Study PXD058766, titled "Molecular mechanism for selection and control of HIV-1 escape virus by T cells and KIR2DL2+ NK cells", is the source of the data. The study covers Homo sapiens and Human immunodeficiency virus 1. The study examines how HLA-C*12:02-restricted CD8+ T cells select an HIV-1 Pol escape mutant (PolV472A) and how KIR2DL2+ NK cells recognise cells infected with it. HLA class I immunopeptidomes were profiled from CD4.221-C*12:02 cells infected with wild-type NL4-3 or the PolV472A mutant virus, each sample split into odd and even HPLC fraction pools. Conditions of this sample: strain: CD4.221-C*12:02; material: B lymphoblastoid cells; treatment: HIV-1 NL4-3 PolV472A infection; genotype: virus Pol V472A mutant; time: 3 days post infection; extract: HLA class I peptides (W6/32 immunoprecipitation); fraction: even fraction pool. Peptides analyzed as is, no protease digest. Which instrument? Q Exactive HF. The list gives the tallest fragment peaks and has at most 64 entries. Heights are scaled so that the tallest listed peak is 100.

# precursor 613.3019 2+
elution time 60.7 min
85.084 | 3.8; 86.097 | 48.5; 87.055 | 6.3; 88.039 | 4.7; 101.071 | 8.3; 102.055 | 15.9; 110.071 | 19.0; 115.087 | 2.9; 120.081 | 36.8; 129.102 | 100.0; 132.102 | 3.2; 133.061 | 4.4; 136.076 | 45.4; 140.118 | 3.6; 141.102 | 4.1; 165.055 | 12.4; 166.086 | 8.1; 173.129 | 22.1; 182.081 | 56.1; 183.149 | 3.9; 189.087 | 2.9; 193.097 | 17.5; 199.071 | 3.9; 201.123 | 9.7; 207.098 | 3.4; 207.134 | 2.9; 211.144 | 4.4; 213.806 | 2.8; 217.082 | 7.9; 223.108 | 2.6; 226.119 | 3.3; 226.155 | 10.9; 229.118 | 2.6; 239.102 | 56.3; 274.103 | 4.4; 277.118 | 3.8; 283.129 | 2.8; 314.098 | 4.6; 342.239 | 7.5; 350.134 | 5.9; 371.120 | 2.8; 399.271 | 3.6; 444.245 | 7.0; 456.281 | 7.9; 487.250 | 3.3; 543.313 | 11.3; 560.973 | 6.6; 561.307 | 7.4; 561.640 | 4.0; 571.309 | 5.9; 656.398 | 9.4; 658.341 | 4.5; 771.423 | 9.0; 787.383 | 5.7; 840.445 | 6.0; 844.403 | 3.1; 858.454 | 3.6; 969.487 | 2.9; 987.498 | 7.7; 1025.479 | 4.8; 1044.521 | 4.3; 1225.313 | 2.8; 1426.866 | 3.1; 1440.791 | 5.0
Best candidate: SIKDVLDSEGY [very strong]
PTMs: none | Precursor mass error: +1.5 ppm | Intensity explained: 51% | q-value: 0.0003
Fragment annotation: 239.102 y2 | 182.081 y1 | 86.097 immonium L/I | 136.076 immonium Y | 173.129 a2 | 102.055 immonium E | 543.313 b5 | 201.123 b2 | 656.398 b6 | 771.423 b7 | 217.082 internal SE | 456.281 internal IKDV | 987.498 b9 | 444.245 b4 | 840.445 b8-H2O | 350.134 y3-H2O | 1025.479 y9 | 88.039 immonium D | 274.103 internal SEG | 1044.521 b10 | 199.071 internal SE-H2O | 858.454 b8 | 969.487 b9-H2O | 189.087 internal SE-CO | 229.118 internal LD